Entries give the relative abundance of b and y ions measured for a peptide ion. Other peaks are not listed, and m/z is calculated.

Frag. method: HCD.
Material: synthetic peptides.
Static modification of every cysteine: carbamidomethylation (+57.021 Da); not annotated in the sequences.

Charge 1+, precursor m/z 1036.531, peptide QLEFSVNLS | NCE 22
242.1499,5 "b2"
333.1768,3 "y3"
371.1925,12 "b3"
432.2453,4 "y4"
518.2609,25 "b4"
519.2773,7 "y5"
605.2930,22 "b5"
666.3457,21 "y6"
704.3614,44 "b6"
795.3883,13 "y7"
818.4043,45 "b7"
931.4883,100 "b8"

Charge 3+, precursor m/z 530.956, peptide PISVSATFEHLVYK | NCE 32
147.1128,47 "y1"
211.1441,77 "b2"
298.1761,34 "b3"
310.1761,83 "y2"
330.1974,19 "y5²⁺"
394.7187,4 "y6²⁺"
397.2445,8 "b4"
409.2445,31 "y3"
468.2529,21 "y7²⁺"
484.2766,7 "b5"
518.7767,37 "y8²⁺"
522.3286,34 "y4"
535.2693,33 "b10²⁺"
554.2953,23 "y9²⁺"
555.3137,8 "b6"
591.8113,16 "b11²⁺"
597.8113,96 "y10²⁺"
647.3455,22 "y11²⁺"
656.3614,5 "b7"
659.3875,56 "y5"
690.8615,82 "y12²⁺"
747.4036,18 "y13²⁺"
788.4301,46 "y6"
932.4724,4 "b9"
935.4985,60 "y7"
1036.5463,64 "y8"
1069.5312,1 "b10"
1107.5834,33 "y9"
1194.6154,100 "y10"
1293.6837,6 "y11"
1380.7158,6 "y12"

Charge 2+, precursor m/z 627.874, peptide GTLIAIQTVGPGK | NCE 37
147.1128,6 "y1"
159.0764,6 "b2"
204.1343,7 "y2"
272.1605,23 "b3"
301.1870,44 "y3"
358.2085,100 "y4"
385.2445,6 "b4"
456.2816,6 "b5"
457.2769,26 "y5"
558.3246,27 "y6"
686.3832,17 "y7"
799.4672,24 "y8"
870.5043,42 "y9"
983.5884,11 "y10"
1096.6725,1 "y11"

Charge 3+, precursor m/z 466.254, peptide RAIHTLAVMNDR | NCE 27
175.1190,17 "y1"
239.6479,32 "b4²⁺"
290.1717,63 "b5²⁺"
317.6525,1 "y5²⁺"
341.2296,13 "b3"
346.7137,26 "b6²⁺"
382.2323,45 "b7²⁺"
404.1888,13 "y3"
431.7665,7 "b8²⁺"
478.2885,31 "b4"
535.2293,48 "y4"
579.3362,14 "b5"
634.2977,48 "y5"
692.4202,1 "b6"
705.3348,100 "y6"
763.4573,7 "b7"
818.4189,27 "y7"
919.4666,7 "y8"

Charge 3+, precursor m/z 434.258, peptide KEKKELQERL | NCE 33
132.1019,2 "y1"
258.1448,10 "b2"
273.1557,1 "y4²⁺"
288.2030,14 "y2"
322.1923,2 "b5²⁺"
329.6978,3 "y5²⁺"
378.7343,7 "b6²⁺"
386.2398,11 "b3"
417.2456,49 "y3"
458.2665,20 "y7²⁺"
522.3140,34 "y8²⁺"
545.3042,100 "y4"
586.8353,43 "y9²⁺"
643.3774,4 "b5"
658.3882,64 "y5"
787.4308,65 "y6"
915.5258,58 "y7"

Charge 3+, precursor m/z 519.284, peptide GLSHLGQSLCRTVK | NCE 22
147.1128,26 "y1"
171.1128,27 "b2"
246.1812,3 "y2"
258.1448,9 "b3"
332.1840,3 "y5²⁺"
388.7260,3 "y6²⁺"
390.7036,4 "b8²⁺"
395.2037,11 "b4"
432.2420,4 "y7²⁺"
447.2456,1 "b9²⁺"
496.2713,4 "y8²⁺"
508.2878,31 "b5"
524.7820,62 "y9²⁺"
565.3093,1 "b6"
581.3240,45 "y10²⁺"
605.3115,3 "b11²⁺"
649.8535,39 "y11²⁺"
655.8353,12 "b12²⁺"
663.3607,12 "y5"
693.3679,100 "b7"
705.3695,26 "b13²⁺"
776.4447,1 "y6"
780.3999,4 "b8"
863.4767,1 "y7"

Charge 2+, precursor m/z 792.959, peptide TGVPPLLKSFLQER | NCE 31
159.0764,2 "b2"
175.1190,1 "y1"
258.1448,3 "b3"
615.8639,8 "y10²⁺"
664.3903,100 "y11²⁺"
678.4185,1 "b7"
713.9245,1 "y12²⁺"
779.4046,4 "y6"
907.4996,4 "y7"
1020.5837,3 "y8"
1133.6677,1 "y9"
1230.7205,6 "y10"
1327.7732,6 "y11"

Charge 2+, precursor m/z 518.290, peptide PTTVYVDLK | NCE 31
147.1128,28 "y1"
199.1077,48 "b2"
260.1969,88 "y2"
300.1554,17 "b3"
375.2238,27 "y3"
399.2238,15 "b4"
474.2922,21 "y4"
562.2871,11 "b5"
637.3555,56 "y5"
661.3555,5 "b6"
736.4240,29 "y6"
776.3825,21 "b7"
837.4716,100 "y7"
938.5193,75 "y8"

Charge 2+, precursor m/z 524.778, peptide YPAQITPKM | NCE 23
150.0583,15 "y1"
261.1234,19 "b2"
278.1533,4 "y2"
332.1605,9 "b3"
375.2061,32 "y3"
394.7204,5 "y7²⁺"
443.2468,100 "y8²⁺"
450.2529,12 "b8²⁺"
460.2191,9 "b4"
476.2537,19 "y4"
573.3031,19 "b5"
589.3378,12 "y5"
674.3508,41 "b6"
717.3964,12 "y6"
771.4036,6 "b7"
788.4335,41 "y7"
885.4863,20 "y8"
899.4985,16 "b8"

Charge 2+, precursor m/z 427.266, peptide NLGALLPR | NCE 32
175.1190,4 "y1"
228.1343,15 "b2"
272.1717,12 "y2"
285.1557,6 "b3"
356.1928,1 "b4"
385.2558,11 "y3"
498.3398,15 "y4"
569.3770,12 "y5"
626.3984,100 "y6"
739.4825,2 "y7"

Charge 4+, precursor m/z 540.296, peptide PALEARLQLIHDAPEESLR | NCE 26
169.0972,17 "b2"
282.1812,3 "b3"
365.6901,100 "y6²⁺"
375.2350,7 "y3"
401.2087,7 "y7²⁺"
411.2238,7 "b4"
414.9154,10 "b11³⁺"
453.2578,70 "b12³⁺"
476.9368,87 "b13³⁺"
496.7980,10 "b9²⁺"
504.2776,13 "y4"
509.2877,3 "b14³⁺"
527.2516,7 "y9²⁺"
552.3019,3 "b15³⁺"
553.3400,3 "b10²⁺"
583.3198,13 "y15³⁺"
626.3340,10 "y16³⁺"
633.3203,13 "y5"
664.0287,63 "y17³⁺"
679.3830,30 "b12²⁺"
687.7078,53 "y18³⁺"
714.9016,43 "b13²⁺"
730.3730,83 "y6"
801.4101,10 "y7"
916.4371,10 "y8"
992.5887,3 "b9"
1105.6729,7 "b10"

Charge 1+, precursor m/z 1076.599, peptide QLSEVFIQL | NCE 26
242.1499,26 "b2"
260.1605,24 "y2"
329.1819,5 "b3"
373.2445,13 "y3"
458.2245,38 "b4"
520.3130,17 "y4"
557.2930,68 "b5"
619.3813,8 "y5"
704.3614,100 "b6"
817.4454,85 "b7"
835.4560,6 "y7"
945.5040,39 "b8"